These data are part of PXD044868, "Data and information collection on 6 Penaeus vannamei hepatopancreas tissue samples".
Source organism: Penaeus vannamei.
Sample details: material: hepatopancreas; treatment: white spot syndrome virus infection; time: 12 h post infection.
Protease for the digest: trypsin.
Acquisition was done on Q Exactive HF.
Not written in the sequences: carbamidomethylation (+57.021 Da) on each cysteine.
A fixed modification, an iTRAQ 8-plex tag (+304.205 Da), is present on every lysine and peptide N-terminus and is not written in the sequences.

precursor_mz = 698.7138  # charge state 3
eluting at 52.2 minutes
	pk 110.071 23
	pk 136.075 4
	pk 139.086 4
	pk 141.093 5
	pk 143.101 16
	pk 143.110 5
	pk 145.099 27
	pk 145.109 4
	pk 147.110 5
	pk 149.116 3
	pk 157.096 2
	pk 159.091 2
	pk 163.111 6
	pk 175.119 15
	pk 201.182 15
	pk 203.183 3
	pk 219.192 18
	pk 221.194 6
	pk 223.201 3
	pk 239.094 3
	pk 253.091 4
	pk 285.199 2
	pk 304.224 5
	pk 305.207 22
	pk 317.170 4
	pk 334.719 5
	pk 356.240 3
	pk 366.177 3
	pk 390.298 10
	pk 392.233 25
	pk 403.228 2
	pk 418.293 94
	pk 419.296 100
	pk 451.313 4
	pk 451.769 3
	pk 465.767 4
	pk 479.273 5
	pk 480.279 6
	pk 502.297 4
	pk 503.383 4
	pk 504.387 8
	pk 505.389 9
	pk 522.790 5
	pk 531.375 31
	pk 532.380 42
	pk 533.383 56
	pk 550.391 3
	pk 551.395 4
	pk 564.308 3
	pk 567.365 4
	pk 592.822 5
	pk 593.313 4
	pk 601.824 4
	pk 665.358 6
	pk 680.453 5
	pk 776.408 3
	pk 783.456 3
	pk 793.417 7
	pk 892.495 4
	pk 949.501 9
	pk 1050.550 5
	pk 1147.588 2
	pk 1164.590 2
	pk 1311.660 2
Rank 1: IIHDFNTGVQYVIDR, high
Mods: only the fixed ones
Theoretical neutral mass: 2093.1212 Da
Protein: Apple domain-containing protein (C7M84_019269, A0A3R7LS22)
Precursor neutral mass: 2093.120 Da
Fragment annotation: imm(H) at 110.071 | imm(Y) at 136.075 | int. GV at 157.096 | y1 at 175.119 | int. HD at 253.091 | b3^2 at 334.719 | int. IHD at 366.177 | a1 at 390.298 | b4^2 at 392.233 | y3 at 403.228 | b1 at 418.293 | b5^2 at 465.767 | y4 at 502.297 | a2 at 503.383 | b6^2 at 522.790 | b2 at 531.375 | b7-H2O^2 at 564.308 | b8-H2O^2 at 592.822 | b8-NH3^2 at 593.313 | b8^2 at 601.824 | y5 at 665.358 | b4 at 783.456 | y6 at 793.417 | y7 at 892.495 | y8 at 949.501 | y9 at 1050.550 | y10 at 1164.590 | y11 at 1311.660